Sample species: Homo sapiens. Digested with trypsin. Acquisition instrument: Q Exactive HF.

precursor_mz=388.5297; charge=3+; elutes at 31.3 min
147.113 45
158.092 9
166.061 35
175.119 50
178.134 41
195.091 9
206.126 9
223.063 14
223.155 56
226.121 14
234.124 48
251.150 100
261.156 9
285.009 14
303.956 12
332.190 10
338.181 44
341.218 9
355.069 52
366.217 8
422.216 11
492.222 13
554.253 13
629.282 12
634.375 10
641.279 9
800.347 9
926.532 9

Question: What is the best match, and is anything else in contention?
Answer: LHIGNHC(cam)ANK
P(correct): 99%
Could also be: none

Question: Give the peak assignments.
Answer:
147.113  y1
223.155  a2
251.150  b2
261.156  y2
332.190  y3
422.216  internal-HIGN
492.222  y4
629.282  y5
800.347  y7

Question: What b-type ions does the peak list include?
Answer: b2.

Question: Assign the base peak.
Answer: The peak at m/z 251.150 belongs to b2, i.e. the first 2 residues (LH), charge 1+.